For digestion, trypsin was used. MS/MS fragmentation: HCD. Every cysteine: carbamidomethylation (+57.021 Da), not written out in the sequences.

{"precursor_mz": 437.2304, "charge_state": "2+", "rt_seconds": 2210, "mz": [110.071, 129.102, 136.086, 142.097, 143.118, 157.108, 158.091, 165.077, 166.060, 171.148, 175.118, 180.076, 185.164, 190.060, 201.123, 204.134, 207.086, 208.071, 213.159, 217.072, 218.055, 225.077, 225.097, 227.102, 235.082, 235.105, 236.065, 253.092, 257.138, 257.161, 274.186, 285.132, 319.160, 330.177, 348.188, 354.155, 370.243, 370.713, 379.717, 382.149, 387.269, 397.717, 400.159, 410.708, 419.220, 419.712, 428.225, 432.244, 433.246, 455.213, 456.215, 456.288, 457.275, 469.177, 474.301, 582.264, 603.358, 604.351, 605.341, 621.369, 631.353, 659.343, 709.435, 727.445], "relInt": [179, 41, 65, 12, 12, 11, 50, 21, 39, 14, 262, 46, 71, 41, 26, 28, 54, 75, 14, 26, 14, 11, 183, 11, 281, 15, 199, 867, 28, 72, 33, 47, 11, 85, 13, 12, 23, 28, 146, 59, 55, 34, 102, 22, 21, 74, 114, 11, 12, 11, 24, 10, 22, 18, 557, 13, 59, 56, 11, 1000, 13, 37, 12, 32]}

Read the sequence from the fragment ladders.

The precursor is at m/z 437.2304, its charge is 2+, and its neutral mass is 872.446 Da.

For the y series, read from the C-terminus and start from water plus a proton (19.018):
y1 175.118: +156.100 = R
y2 274.186: +99.068 = V
y3 387.269: +113.083 = L/I
y4 474.301: +87.032 = S
y5 621.369: +147.068 = F
Mass difference, last y ion to MH+: 252.08 = tentatively D + H, order unknown

The b series is read from the N-terminus and starts from a proton (1.007):
b2 253.092: +252.085 = tentatively D + H, order unknown
b3 400.159: +147.067 = F

Putting the steps together: [gap 252.085]FSLVR. This is not a full sequence. Read L as L or I.

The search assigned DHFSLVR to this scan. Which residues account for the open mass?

DH weighs 252.086, for the gap of 252.085.
Whole peptide: calculated 872.450 Da, measured 872.446.

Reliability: confident
Peaks accounted for: y1 at 175.118; y2 at 274.186; y3 at 387.269; y4 at 474.301; y5 at 621.369; y6^2 at 379.717; b2 at 253.092; b3 at 400.159; y1-H2O at 157.108; y1-NH3 at 158.091; y2-NH3 at 257.161; y3-NH3 at 370.243; y4-H2O at 456.288; y4-NH3 at 457.275; y5-H2O at 603.358; y6-H2O^2 at 370.713; b2-H2O at 235.082; b3-H2O at 382.149; b4-H2O at 469.177; b5-H2O at 582.264; a2 at 225.097; parent-H2O^2 at 428.225; int(LV-CO) at 185.164; int(SL) at 201.123; int(LV) at 213.159; int(FS) at 235.105; int(HF-CO) at 257.138; int(HF) at 285.132; int(FSL-H2O) at 330.177; int(FSL) at 348.188; imm H at 110.071